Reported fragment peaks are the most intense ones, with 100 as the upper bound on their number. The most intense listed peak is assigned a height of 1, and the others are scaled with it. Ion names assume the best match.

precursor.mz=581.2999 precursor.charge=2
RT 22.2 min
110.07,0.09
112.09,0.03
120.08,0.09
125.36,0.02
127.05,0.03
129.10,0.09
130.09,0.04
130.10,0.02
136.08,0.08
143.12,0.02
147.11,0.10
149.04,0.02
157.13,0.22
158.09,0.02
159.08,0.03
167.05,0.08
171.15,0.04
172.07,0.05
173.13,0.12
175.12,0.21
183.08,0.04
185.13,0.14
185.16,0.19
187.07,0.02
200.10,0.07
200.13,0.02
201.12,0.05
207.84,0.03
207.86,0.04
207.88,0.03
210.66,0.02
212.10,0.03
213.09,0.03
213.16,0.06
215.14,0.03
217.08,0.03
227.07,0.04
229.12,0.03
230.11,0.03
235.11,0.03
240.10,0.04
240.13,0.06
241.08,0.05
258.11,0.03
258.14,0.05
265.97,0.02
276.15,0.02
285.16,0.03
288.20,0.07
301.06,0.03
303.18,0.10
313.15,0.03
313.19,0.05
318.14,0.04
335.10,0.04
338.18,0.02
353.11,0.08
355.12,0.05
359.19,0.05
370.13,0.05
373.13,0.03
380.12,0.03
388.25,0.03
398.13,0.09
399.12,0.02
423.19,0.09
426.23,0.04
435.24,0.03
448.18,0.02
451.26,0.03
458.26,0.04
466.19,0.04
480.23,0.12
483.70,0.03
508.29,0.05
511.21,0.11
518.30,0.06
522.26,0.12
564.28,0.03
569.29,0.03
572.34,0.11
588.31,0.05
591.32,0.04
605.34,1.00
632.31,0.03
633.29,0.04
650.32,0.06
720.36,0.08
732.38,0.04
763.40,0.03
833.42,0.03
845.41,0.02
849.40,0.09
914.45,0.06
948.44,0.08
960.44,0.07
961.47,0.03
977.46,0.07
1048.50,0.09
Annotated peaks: 175.12 [y1]; 288.20 [y2]; 451.26 [y3]; 508.29 [y4]; 605.34 [y5]; 303.18 [y5 2+]; 720.36 [y6]; 849.40 [y7]; 977.46 [y8]; 1048.50 [y9]; 185.13 [b2]; 313.19 [b3]; 158.09 [y1-NH3]; 588.31 [y5-NH3]; 960.44 [y8-NH3]; 480.23 [y8-H2O 2+]; 157.13 [a2]; 318.14 [internal-PGY]; 373.13 [internal-QED]; 112.09 [Imm-R-NH3]; 136.08 [Imm-Y]
Top candidate: IAQEDPGYLR
ID confidence: confident
Theoretical neutral mass: 1160.5826 Da | Error: +2.3 ppm | Explained intensity: 41% | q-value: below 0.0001 | Order not fixed by the main ion series: none

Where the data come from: The protease here was trypsin. Recorded with HCD fragmentation (instrument: Q Exactive).